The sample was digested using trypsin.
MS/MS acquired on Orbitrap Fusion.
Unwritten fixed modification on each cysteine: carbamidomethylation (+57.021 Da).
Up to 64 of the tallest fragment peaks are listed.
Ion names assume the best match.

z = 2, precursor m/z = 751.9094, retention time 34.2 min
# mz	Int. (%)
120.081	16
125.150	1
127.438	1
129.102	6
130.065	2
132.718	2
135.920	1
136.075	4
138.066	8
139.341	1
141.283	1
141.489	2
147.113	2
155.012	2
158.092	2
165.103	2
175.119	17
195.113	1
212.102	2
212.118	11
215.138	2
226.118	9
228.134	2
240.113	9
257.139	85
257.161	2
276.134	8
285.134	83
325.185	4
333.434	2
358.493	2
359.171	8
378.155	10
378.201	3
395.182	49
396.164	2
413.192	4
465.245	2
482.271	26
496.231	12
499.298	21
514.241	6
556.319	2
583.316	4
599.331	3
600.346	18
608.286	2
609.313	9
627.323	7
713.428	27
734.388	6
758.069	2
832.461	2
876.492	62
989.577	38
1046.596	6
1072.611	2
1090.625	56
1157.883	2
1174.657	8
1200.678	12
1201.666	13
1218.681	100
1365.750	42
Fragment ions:
ion	m/z
y10	1218.681
a2	257.139
b2	285.134
y7	876.492
y9	1090.625
b3-18	395.182
y11	1365.750
y8	989.577
y6	713.428
y4-17	482.271
y4	499.298
y5	600.346
y1	175.119
immonium F	120.081
y10-17	1201.666
b4-18	496.231
y10-18	1200.678
internal PQ	226.118
b5-18	609.313
internal FQ	276.134
b5	627.323
b4	514.241
immonium Y	136.075
y5-17	583.316
internal PQV	325.185
b3	413.192
a5	599.331
internal TIY	378.201
y9-18	1072.611
y1-17	158.092
y2-17	257.161
b3-17	396.164
internal TI	215.138
internal QV	228.134
Interpretation: HFQTIYLTPQVR
Reliability: confident, 99%
Chemical formula: C70H107N19O18
Error: +0.1 ppm
Cleavages seen: 9 of 11
Neutral mass: 1501.804 Da
Stretches of unproven order: P9-V11